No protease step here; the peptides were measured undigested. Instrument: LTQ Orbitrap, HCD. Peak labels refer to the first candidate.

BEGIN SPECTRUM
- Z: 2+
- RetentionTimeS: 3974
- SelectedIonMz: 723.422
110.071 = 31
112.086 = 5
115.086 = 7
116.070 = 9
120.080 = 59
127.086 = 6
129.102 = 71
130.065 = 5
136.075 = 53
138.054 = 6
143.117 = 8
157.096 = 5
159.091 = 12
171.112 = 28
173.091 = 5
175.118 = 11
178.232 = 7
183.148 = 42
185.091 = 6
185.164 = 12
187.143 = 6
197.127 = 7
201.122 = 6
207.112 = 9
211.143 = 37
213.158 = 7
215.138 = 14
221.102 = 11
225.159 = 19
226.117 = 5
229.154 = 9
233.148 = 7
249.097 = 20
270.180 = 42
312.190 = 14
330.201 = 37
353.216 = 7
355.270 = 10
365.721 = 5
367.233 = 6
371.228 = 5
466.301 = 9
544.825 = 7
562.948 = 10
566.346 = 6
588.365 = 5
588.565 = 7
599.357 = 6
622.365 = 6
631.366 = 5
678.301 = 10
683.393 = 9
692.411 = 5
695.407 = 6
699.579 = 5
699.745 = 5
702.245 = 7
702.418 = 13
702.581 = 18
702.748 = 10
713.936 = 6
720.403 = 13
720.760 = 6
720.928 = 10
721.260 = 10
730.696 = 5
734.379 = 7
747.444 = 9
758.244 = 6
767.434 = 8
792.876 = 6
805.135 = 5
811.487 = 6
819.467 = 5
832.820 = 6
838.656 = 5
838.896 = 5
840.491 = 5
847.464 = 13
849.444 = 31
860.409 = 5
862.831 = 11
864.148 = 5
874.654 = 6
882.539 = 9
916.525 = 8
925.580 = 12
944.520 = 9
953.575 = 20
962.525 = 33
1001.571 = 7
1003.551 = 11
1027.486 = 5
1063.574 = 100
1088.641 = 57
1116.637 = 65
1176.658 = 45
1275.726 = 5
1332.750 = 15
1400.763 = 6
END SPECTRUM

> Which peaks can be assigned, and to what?
y2 at 233.148; y3 at 330.201; y6 at 720.403; y7 at 849.444; y8 at 962.525; y9 at 1063.574; y10 at 1176.658; y11 at 1275.726; y12 at 1332.750; b2 at 171.112; b3 at 270.180; b8 at 882.539; b9 at 953.575; b10 at 1116.637; y2-H2O at 215.138; y3-H2O at 312.190; y8-H2O at 944.520; b5-H2O at 466.301; a2 at 143.117; a9 at 925.580; a10 at 1088.641; internal-GVIT at 371.228; imm R-NH3 at 112.086; imm Y at 136.075

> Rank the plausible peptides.
IGVITIERAYPLT
ID confidence: secure